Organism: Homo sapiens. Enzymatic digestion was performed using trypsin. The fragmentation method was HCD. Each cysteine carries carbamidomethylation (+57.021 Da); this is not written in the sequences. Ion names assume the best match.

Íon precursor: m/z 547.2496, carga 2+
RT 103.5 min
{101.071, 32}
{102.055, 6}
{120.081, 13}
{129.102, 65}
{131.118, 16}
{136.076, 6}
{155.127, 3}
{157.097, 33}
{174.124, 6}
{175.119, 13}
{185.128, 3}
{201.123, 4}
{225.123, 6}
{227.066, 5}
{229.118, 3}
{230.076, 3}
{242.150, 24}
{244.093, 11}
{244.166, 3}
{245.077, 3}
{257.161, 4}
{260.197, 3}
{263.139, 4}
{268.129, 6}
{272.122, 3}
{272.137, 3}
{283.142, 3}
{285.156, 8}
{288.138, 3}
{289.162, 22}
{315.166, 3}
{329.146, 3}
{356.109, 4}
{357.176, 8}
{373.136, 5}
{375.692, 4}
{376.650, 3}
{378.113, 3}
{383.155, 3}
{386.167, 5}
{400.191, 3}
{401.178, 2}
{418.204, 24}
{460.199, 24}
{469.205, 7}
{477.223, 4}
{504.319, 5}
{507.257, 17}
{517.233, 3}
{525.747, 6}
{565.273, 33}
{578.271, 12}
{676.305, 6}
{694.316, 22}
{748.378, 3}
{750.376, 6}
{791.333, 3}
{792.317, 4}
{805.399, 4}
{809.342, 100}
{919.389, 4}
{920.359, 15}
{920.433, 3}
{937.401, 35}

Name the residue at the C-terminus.
Arginine (R).

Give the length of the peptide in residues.
Peptide length = 8 residues.

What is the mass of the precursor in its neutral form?
The value is 1092.485 Da, the product of (m/z − 1.00728) and 2.

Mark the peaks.
  101.07 imm Q
  102.06 imm E
  120.08 imm F
  129.10 a1
  157.10 b1
  175.12 y1
  227.07 DE-H2O internal
  244.09 QD internal
  245.08 DE internal
  257.16 a2
  268.13 b2-NH3
  272.14 y2-NH3
  283.14 y4^2
  285.16 b2
  289.16 y2
  373.14 QDE internal
  383.16 b3-NH3
  400.19 y3-H2O
  401.18 y3-NH3
  418.20 y3
  460.20 y7-H2O^2
  469.21 y7^2
  565.27 y4
  694.32 y5
  791.33 y6-H2O
  792.32 y6-NH3
  809.34 y6
  937.40 y7

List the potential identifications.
{"(+43.01)-LQDEFENR": 0.99}

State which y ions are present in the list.
y1, y2, y3, y4, y5, y6 and y7.

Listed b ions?
b1 and b2.

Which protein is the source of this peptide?
Eukaryotic translation initiation factor 4 gamma 2 (EIF4G2, P78344), residues 171 to 178.

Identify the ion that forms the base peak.
What appears at m/z 809.342 is y6, namely the last 6 residues (DEFENR), charge 1+.